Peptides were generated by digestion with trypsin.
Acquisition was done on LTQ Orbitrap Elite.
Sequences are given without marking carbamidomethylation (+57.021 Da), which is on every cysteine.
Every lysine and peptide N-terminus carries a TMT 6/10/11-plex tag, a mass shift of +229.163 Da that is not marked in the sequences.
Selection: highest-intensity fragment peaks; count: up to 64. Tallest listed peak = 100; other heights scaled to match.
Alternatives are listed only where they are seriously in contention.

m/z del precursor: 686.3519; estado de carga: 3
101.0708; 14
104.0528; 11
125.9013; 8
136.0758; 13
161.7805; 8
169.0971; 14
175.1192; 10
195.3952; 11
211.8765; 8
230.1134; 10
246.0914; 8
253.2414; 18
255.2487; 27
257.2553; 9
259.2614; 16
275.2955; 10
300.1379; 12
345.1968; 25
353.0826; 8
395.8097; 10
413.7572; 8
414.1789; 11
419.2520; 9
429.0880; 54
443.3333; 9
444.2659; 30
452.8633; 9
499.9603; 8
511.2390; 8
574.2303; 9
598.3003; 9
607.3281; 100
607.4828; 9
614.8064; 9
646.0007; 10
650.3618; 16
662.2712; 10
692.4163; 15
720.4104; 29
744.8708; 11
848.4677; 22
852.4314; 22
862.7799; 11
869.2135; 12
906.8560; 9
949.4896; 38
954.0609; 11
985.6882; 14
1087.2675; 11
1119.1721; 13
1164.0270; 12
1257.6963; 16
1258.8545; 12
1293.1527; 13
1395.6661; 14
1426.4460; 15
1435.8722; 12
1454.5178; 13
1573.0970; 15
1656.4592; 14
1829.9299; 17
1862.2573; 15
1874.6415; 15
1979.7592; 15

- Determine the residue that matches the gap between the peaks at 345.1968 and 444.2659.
  Difference 99.0691, in line with valine (V) (residue mass 99.0684).

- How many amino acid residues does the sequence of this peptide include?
  15 residues in total.

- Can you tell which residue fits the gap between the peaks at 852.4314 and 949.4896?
  The residue mass of proline (P) is 97.0528, which matches the gap of 97.0582.

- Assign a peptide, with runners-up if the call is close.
  * DVYIQEMPAMNVYVR, 0.99

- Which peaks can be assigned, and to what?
  b3 607.3281 | y8 949.4896 | b2 444.2659 | b4 720.4104 | b1 345.1968 | y7 852.4314 | b5 848.4677 | y5 650.3618 | a4 692.4163 | Imm-Q 101.0708 | Imm-Y 136.0758 | int(MPA) 300.1379 | int(PAMN) 414.1789 | Imm-M 104.0528 | y1 175.1192

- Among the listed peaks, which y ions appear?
  y1, y5, y7 and y8.

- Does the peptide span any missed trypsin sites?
  No missed sites.